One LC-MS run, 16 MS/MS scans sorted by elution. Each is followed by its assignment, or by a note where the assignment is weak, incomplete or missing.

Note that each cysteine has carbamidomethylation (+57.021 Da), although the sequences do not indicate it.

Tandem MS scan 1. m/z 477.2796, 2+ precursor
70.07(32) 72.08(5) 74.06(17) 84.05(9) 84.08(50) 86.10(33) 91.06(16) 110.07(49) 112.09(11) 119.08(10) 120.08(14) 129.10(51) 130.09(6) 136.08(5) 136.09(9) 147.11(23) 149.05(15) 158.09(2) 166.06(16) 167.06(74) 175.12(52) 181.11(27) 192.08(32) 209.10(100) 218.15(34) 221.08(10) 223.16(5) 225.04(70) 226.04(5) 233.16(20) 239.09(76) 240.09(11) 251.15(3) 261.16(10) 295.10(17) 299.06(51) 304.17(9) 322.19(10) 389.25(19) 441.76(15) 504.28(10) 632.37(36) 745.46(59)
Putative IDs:
1. AHLKDTIR | 99%
Modifications: none
Chemical formula: C41H72N14O12
Intensity explained: 44%
Order not fixed by the main ion series: T6-I7
Fragment assignments: 209.10 -> b2 | 745.46 -> y6 | 175.12 -> y1 | 84.08 -> imm. K-NH3 | 110.07 -> imm. H | 632.37 -> y5 | 86.10 -> imm. L/I | 181.11 -> a2 | 389.25 -> y3 | 74.06 -> imm. T | 441.76 -> y7++ | 112.09 -> imm. R-NH3 | 322.19 -> b3 | 504.28 -> y4 | 158.09 -> y1-NH3

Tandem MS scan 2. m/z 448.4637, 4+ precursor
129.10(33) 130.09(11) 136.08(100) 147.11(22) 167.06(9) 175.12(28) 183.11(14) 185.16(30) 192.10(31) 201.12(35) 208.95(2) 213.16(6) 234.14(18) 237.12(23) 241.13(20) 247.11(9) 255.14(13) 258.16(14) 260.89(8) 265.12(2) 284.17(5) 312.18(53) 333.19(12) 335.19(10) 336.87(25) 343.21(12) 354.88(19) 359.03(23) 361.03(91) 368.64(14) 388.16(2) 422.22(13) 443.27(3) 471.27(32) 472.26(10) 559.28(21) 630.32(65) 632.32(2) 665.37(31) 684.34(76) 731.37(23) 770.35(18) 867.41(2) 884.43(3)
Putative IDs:
1. TRVNYSYHSSSSSTSK | 99%
Modifications: none
Chemical formula: C74H115N23O29
Intensity explained: 30%
Order not fixed by the main ion series: T1-R2, V3-N4, Y5-Y7
Fragment assignments: 136.08 -> imm. Y | 129.10 -> y1-H2O | 471.27 -> b4 | 147.11 -> y1 | 241.13 -> b2-NH3 | 234.14 -> y2 | 770.35 -> y8 | 258.16 -> b2 | 422.22 -> y4 | 130.09 -> y1-NH3 | 335.19 -> y3 | 884.43 -> b7 | 443.27 -> a4 | 388.16 -> internal SYH

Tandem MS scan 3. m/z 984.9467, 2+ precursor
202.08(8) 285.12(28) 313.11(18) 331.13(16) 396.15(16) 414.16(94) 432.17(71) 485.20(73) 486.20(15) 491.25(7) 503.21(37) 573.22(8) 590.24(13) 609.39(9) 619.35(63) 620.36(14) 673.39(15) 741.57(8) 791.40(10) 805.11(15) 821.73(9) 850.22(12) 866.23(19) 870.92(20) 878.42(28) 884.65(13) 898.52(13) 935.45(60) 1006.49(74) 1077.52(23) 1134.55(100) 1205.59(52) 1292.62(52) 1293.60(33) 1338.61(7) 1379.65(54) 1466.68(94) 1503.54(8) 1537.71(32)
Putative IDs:
1. [+42.0106]-SSNTASSSAGAAGSGDSSAARK | 99%
Modifications: acetylation on the N-terminus
Chemical formula: C74H125N27O36
Intensity explained: 78%
Protein: ALA-interacting subunit 3 (ALIS3, Q9SLK2)
Taxon: Arabidopsis thaliana
Order not fixed by the main ion series: S1-N3, G15-D16, S17-K22
Fragment assignments: 1134.55 -> y13 | 1466.68 -> y17 | 414.16 -> b4-H2O | 1006.49 -> y11 | 485.20 -> b5-H2O | 432.17 -> b4 | 619.35 -> y6 | 935.45 -> y10 | 1379.65 -> y16 | 1292.62 -> y15 | 1205.59 -> y14 | 503.21 -> b5 | 1537.71 -> y18 | 878.42 -> y9 | 1077.52 -> y12 | 313.11 -> b3-H2O | 331.13 -> b3 | 590.24 -> b6 | 791.40 -> y8 | 202.08 -> internal SN

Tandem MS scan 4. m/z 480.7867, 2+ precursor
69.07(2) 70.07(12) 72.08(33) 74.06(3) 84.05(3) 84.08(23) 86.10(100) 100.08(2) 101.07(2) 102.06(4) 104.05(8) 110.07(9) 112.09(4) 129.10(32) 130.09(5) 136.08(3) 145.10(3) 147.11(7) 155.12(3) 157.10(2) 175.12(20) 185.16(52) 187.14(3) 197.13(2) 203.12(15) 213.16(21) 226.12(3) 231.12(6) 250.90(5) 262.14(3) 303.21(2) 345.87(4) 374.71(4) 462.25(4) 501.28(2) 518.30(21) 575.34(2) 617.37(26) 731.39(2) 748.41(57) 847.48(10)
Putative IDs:
1. IVMVTNKR | 99%
Modifications: none
Chemical formula: C41H77N13O11S
Intensity explained: 78%
Order not fixed by the main ion series: T5-N6
Fragment assignments: 86.10 -> imm. L/I | 748.41 -> y6 | 185.16 -> a2 | 72.08 -> imm. V | 617.37 -> y5 | 84.08 -> imm. K-NH3 | 518.30 -> y4 | 213.16 -> b2 | 175.12 -> y1 | 203.12 -> internal VM-CO | 847.48 -> y7 | 104.05 -> imm. M | 231.12 -> internal VM | 112.09 -> imm. R-NH3 | 374.71 -> y6++ | 74.06 -> imm. T | 303.21 -> y2 | 501.28 -> y4-NH3 | 731.39 -> y6-NH3

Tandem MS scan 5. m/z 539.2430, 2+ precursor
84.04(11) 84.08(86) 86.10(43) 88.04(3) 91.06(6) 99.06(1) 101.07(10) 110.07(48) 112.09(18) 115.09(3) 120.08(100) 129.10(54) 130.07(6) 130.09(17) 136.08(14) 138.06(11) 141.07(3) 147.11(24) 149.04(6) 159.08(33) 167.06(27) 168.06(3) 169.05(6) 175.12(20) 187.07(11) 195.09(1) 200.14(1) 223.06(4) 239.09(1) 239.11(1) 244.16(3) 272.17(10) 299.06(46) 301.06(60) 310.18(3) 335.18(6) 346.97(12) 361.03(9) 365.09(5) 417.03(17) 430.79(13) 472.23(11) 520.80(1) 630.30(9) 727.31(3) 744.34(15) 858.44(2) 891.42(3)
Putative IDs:
1. DAFNSAHGMK | 99%
Modifications: none
Chemical formula: C45H68N14O15S
Intensity explained: 53%
Order not fixed by the main ion series: D1-A2, S5-A6, G8-M9
Fragment assignments: 120.08 -> imm. F | 84.08 -> imm. K-NH3 | 129.10 -> y1-H2O | 110.07 -> imm. H | 159.08 -> a2 | 147.11 -> y1 | 130.09 -> y1-NH3 | 744.34 -> y7 | 187.07 -> b2 | 472.23 -> y4 | 630.30 -> y6 | 335.18 -> y3 | 88.04 -> a1 | 891.42 -> y8 | 727.31 -> y7-NH3

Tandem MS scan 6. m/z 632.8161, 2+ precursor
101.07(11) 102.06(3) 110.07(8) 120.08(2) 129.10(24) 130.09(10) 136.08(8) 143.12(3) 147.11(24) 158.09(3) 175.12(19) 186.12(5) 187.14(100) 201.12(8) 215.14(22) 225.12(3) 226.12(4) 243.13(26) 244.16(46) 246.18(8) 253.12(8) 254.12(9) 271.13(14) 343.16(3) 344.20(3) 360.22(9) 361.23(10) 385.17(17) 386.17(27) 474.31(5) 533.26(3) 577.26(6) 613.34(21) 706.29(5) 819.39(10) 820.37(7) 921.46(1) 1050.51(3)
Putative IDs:
1. TIESSTLSSDPK | 90%
Modifications: none
Chemical formula: C52H89N13O23
Intensity explained: 38%
Order not fixed by the main ion series: T1-I2, S4-L7, S8-P11
Fragment assignments: 187.14 -> a2 | 129.10 -> y1-H2O | 147.11 -> y1 | 215.14 -> b2 | 130.09 -> y1-NH3 | 1050.51 -> y10 | 102.06 -> imm. E | 533.26 -> y5 | 921.46 -> y9

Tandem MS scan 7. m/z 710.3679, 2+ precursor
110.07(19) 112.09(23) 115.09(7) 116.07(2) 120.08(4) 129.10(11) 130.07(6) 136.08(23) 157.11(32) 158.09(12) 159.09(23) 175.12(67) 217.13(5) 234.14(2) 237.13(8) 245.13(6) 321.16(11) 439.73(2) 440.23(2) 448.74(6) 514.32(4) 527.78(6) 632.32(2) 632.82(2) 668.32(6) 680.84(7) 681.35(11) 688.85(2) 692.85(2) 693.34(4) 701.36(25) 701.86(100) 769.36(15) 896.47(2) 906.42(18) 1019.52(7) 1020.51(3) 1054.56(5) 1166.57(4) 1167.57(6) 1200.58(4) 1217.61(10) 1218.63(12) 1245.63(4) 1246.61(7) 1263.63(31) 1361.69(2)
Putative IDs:
1. RPFLHTGSWYR | 50%
2. RPFIHTGSWYR | 50%
The I/L forms fit the peaks equally well.
Fragment assignments, assuming the first: 701.86 -> p-NH3++ | 175.12 -> y1 | 157.11 -> y1-H2O | 1263.63 -> y10 | 701.36 -> p-H2O++ | 159.09 -> imm. W | 136.08 -> imm. Y | 112.09 -> imm. R-NH3 | 110.07 -> imm. H | 906.42 -> y7 | 769.36 -> y6 | 158.09 -> y1-NH3 | 321.16 -> y2-NH3 | 1217.61 -> a10 | 237.13 -> b2-NH3 | 1019.52 -> y8 | 1246.61 -> y10-NH3 | 448.74 -> b8++ | 668.32 -> y5 | 245.13 -> internal PF | 217.13 -> internal PF-CO | 120.08 -> imm. F | 514.32 -> b4 | 1166.57 -> y9 | 1245.63 -> b10 | 632.82 -> y10++ iso1 | 896.47 -> b8 | 440.23 -> b8-NH3++ | 439.73 -> b8-H2O++ | 632.32 -> y10++

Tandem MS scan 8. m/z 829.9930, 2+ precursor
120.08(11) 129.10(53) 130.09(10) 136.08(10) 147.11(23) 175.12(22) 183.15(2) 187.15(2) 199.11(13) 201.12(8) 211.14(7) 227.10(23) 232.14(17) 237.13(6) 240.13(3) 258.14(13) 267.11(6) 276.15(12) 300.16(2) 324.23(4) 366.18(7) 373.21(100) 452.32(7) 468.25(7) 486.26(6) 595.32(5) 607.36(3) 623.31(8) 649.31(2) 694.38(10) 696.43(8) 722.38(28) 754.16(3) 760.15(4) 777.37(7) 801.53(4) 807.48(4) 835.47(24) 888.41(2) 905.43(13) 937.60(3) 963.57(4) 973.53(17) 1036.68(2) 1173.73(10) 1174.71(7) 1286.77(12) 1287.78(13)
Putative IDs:
1. DLKEHVIKPIIPEK | 99%
Modifications: none
Chemical formula: C77H131N19O21
Intensity explained: 75%
Order not fixed by the main ion series: D1-E4, P9-I11
Fragment assignments: 373.21 -> y3 | 129.10 -> y1-H2O | 722.38 -> b6 | 835.47 -> b7 | 147.11 -> y1 | 227.10 -> internal PE | 199.11 -> internal PE-CO | 1287.78 -> b11 iso1 | 258.14 -> y2-H2O | 1286.77 -> b11 | 276.15 -> y2 | 1173.73 -> y10 | 130.09 -> y1-NH3 | 623.31 -> b5 | 201.12 -> a2 | 696.43 -> y6 | 211.14 -> internal PI | 366.18 -> internal EHV | 452.32 -> internal IKPI | 468.25 -> b4-H2O | 267.11 -> internal EH | 486.26 -> b4 | 237.13 -> internal HV | 595.32 -> a5 | 324.23 -> internal PII | 963.57 -> b8 | 937.60 -> y8 | 183.15 -> internal PI-CO | 1036.68 -> y9

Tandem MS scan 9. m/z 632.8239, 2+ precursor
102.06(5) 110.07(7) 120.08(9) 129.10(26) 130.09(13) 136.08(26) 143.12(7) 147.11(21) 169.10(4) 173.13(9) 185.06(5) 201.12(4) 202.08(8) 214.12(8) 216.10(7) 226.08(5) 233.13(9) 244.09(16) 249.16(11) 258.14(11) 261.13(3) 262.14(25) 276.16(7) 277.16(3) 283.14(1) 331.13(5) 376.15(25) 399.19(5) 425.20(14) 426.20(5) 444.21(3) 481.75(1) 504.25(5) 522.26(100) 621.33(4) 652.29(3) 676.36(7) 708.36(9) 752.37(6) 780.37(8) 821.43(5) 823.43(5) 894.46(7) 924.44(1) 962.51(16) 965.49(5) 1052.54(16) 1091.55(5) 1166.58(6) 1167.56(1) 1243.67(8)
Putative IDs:
1. LSNELSVPYDK | 99%
Modifications: none
Chemical formula: C56H89N13O20
Intensity explained: 68%
Order not fixed by the main ion series: L1-S2, N3-E4
Fragment assignments: 522.26 -> y4 | 129.10 -> y1-H2O | 136.08 -> imm. Y | 262.14 -> y2 | 376.15 -> internal PYD | 147.11 -> y1 | 244.09 -> internal NE | 425.20 -> y3 | 130.09 -> y1-NH3 | 173.13 -> a2 | 708.36 -> y6 | 233.13 -> internal PY-CO | 202.08 -> internal SN | 216.10 -> internal NE-CO | 226.08 -> internal NE-H2O | 504.25 -> y4-H2O | 331.13 -> internal SNE | 821.43 -> y7 | 426.20 -> b4-H2O | 102.06 -> imm. E | 823.43 -> b8-NH3 | 201.12 -> b2 | 621.33 -> y5 | 444.21 -> b4 | 261.13 -> internal PY

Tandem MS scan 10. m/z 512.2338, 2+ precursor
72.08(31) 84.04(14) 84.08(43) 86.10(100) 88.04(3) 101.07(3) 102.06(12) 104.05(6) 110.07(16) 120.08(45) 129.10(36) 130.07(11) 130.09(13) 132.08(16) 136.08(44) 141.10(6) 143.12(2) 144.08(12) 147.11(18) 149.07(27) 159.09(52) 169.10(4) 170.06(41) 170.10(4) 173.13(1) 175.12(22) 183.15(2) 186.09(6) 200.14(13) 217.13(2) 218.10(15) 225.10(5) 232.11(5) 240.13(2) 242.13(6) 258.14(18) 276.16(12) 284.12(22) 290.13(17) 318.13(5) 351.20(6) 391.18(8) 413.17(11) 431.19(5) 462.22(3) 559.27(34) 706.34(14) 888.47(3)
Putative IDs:
1. WMFPADEK | 99%
Modifications: none
Chemical formula: C48H66N10O13S
Intensity explained: 49%
Order not fixed by the main ion series: W1-M2
Fragment assignments: 159.09 -> imm. W | 120.08 -> imm. F | 84.08 -> imm. K-NH3 | 129.10 -> y1-H2O | 559.27 -> y5 | 284.12 -> internal PAD | 147.11 -> y1 | 258.14 -> y2-H2O | 290.13 -> a2 | 84.04 -> imm. E-H2O | 706.34 -> y6 | 130.09 -> y1-NH3 | 276.16 -> y2 | 102.06 -> imm. E | 413.17 -> internal PADE | 391.18 -> y3 | 104.05 -> imm. M | 431.19 -> internal FPAD | 318.13 -> b2 | 88.04 -> imm. D | 462.22 -> y4

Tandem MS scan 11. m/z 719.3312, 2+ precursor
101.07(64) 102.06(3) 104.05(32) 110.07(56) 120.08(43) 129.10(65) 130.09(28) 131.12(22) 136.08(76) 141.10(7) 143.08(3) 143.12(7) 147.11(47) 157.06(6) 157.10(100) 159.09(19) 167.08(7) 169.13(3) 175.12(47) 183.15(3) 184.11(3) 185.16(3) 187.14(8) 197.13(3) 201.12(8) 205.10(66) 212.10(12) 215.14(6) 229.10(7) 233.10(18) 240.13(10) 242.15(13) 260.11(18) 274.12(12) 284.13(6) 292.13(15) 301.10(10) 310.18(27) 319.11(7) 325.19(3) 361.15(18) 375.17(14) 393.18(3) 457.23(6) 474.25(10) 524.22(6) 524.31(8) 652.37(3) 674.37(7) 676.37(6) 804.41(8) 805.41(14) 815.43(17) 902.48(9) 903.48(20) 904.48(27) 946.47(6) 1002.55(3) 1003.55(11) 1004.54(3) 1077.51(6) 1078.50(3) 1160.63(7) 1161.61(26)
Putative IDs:
1. TMQMMYQTIYK | 99%
Modifications: none
Chemical formula: C63H100N14O18S3
Intensity explained: 44%
Order not fixed by the main ion series: T1-M2, T8-I9
Fragment assignments: 136.08 -> imm. Y | 205.10 -> a2 | 129.10 -> y1-H2O | 101.07 -> imm. Q | 147.11 -> y1 | 104.05 -> imm. M | 130.09 -> y1-NH3 | 310.18 -> y2 | 233.10 -> b2 | 361.15 -> b3 | 815.43 -> y6 | 375.17 -> internal YQT-H2O | 524.31 -> y4 | 946.47 -> y7 | 1077.51 -> y8 | 524.22 -> internal MYQT | 393.18 -> internal YQT | 652.37 -> y5

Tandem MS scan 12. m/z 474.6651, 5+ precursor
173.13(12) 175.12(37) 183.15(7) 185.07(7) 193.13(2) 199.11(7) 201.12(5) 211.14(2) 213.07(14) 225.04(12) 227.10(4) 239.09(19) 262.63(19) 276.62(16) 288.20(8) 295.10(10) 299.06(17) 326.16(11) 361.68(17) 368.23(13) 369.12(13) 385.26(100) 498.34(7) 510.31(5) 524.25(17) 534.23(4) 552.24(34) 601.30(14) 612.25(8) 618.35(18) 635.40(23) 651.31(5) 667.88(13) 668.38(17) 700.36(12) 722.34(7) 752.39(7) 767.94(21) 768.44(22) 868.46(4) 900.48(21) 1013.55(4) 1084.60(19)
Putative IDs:
1. PETSHVAISLVTDRIDHLPLR | 99%
Modifications: none
Chemical formula: C104H173N31O32
Intensity explained: 66%
Order not fixed by the main ion series: P1-E2, T3-H5, S9-L10, V11-D13, R14-D16
Fragment assignments: 385.26 -> y3 | 175.12 -> y1 | 552.24 -> b5 | 635.40 -> y5 | 768.44 -> y13++ iso1 | 767.94 -> y13++ | 668.38 -> y11++ iso1 | 524.25 -> a5 | 361.68 -> b7++ | 276.62 -> b5++ | 667.88 -> y11++ | 368.23 -> y3-NH3 | 173.13 -> internal IS-CO | 326.16 -> b6++ | 288.20 -> y2 | 199.11 -> a2 | 498.34 -> y4 | 722.34 -> b7 | 183.15 -> internal LP-CO | 201.12 -> internal IS | 510.31 -> y8++ | 651.31 -> b6 | 227.10 -> b2 | 534.23 -> b5-H2O | 211.14 -> internal LP | 193.13 -> y3++

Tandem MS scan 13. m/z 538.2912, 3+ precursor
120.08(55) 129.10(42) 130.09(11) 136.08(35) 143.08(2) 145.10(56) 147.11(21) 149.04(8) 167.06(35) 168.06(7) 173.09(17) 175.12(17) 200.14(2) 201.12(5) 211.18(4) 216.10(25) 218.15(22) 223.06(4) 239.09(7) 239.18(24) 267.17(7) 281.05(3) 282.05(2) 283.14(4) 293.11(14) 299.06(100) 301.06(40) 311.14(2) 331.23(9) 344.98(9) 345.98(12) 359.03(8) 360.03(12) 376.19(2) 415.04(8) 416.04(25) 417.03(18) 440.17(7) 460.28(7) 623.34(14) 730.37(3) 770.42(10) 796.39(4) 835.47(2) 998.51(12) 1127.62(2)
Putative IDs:
1. TATNVKDIFYEIAK | 99%
Modifications: none
Chemical formula: C74H117N17O23
Intensity explained: 41%
Order not fixed by the main ion series: T1-A2, T3-D7, I8-F9
Fragment assignments: 145.10 -> a2 | 120.08 -> imm. F | 129.10 -> y1-H2O | 136.08 -> imm. Y | 218.15 -> y2 | 147.11 -> y1 | 173.09 -> b2 | 623.34 -> y5 | 130.09 -> y1-NH3 | 331.23 -> y3 | 460.28 -> y4 | 201.12 -> y2-NH3 | 730.37 -> b7 | 376.19 -> internal DIF | 200.14 -> y2-H2O

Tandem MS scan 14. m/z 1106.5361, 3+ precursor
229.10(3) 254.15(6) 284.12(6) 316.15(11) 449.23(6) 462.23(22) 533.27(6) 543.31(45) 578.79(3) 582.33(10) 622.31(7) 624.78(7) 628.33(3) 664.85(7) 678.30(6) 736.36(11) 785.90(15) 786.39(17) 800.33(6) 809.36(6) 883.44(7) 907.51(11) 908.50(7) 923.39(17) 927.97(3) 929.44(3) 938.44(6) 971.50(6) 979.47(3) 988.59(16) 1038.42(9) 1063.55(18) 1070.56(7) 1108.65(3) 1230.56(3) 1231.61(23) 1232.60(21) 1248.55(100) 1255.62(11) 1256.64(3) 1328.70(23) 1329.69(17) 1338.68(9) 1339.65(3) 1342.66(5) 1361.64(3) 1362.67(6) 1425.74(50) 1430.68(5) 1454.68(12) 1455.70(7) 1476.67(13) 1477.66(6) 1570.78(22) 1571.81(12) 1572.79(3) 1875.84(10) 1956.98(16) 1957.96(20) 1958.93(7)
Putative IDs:
1. VPAASRPVEYGQSLDATVDIPLDNMNDSSQK | 90%
Modifications: none
Chemical formula: C140H225N39O52S
Intensity explained: 40%
Order not fixed by the main ion series: V1-R6, P7-E9, G11-Q12, L14-D15, A16-V18, P21-L22, N26-D27, S28-K31
Fragment assignments: 1248.55 -> y11 | 1570.78 -> b15 | 923.39 -> y8 | 1956.98 -> b19 | 785.90 -> b15++ | 1476.67 -> y13 | 1255.62 -> b12 | 316.15 -> internal SLD | 907.51 -> b9 | 582.33 -> b6 | 1038.42 -> y9 | 624.78 -> y11++ | 1070.56 -> b10 | 1958.93 -> y18-NH3 | 678.30 -> y6 | 449.23 -> y4 | 809.36 -> y7 | 1342.66 -> b13 | 1361.64 -> y12 | 979.47 -> y18-H2O++ | 628.33 -> b12++ | 1230.56 -> y11-H2O

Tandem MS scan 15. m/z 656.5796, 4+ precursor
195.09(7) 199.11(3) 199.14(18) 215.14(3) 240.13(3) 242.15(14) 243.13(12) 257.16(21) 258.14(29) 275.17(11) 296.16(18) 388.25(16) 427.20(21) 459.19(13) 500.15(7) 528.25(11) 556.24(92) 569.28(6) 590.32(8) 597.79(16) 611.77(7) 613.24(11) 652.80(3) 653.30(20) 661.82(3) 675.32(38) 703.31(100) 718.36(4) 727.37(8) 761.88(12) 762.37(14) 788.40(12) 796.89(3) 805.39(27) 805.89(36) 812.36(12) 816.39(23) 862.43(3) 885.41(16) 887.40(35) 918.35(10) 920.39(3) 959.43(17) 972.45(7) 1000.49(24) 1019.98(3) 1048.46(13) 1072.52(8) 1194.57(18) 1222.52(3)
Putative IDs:
1. VVPPTMEFLSSIQGHICHSDIQK | 99%
Modifications: only the fixed ones
Chemical formula: C115H183N31O35S2
Intensity explained: 69%
Order not fixed by the main ion series: P3-L9, H18-D20, Q22-K23
Fragment assignments: 703.31 -> internal PPTMEF | 556.24 -> internal PPTME | 805.89 -> y14++ iso1 | 887.40 -> y7 | 258.14 -> y2-NH3 | 805.39 -> y14++ | 1000.49 -> y8 | 427.20 -> internal PPTM | 257.16 -> y2-H2O | 653.30 -> y11-NH3++ | 199.14 -> b2 | 1194.57 -> y10 | 296.16 -> internal PPT | 597.79 -> y10++ | 388.25 -> y3 | 762.37 -> y13++ iso1 | 459.19 -> internal PTME | 761.88 -> y13++ | 275.17 -> y2 | 727.37 -> y6 | 569.28 -> y9++ | 718.36 -> y12++ | 661.82 -> y11++ | 652.80 -> y11-H2O++

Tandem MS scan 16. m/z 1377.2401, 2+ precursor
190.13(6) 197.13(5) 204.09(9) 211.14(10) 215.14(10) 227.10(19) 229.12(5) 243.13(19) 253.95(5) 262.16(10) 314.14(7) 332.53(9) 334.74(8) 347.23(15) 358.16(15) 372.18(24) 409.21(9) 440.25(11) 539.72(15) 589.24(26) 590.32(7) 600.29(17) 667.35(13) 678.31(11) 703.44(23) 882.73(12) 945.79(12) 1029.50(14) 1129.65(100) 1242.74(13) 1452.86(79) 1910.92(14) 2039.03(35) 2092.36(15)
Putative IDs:
1. LEELDLSCNNLPILPESIGSLVSLK | 90%
Modifications: only the fixed ones
Chemical formula: C121H205N29O41S
Intensity explained: 59%
Order not fixed by the main ion series: L1-E2, L4-D5, L6-L11, P12-I13, P15-I18, G19-V22, S23-K25
Fragment assignments: 1129.65 -> y11 | 1452.86 -> y14 | 372.18 -> b3 | 703.44 -> y7 | 243.13 -> b2 | 227.10 -> internal PE | 600.29 -> b5 | 347.23 -> y3 | 358.16 -> internal ELD | 1242.74 -> y12 | 215.14 -> a2 | 211.14 -> internal LP | 314.14 -> internal PES | 229.12 -> internal LD

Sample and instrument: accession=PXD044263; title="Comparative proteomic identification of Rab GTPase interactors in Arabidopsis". Species sampled: Arabidopsis thaliana. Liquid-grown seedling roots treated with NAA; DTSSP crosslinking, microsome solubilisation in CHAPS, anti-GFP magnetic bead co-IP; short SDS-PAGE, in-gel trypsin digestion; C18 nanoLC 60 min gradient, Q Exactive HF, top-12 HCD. Recorded for this sample: strain: Col-0; material: roots; treatment: naphthyl acetic acid; dose: 5 µM; time: 3 days after treatment (17 days growth); medium: 0.3x Murashige and Skoog, 1% sucrose, liquid; extract: anti-GFP co-immunoprecipitation of crosslinked microsomes. The sample was digested using trypsin.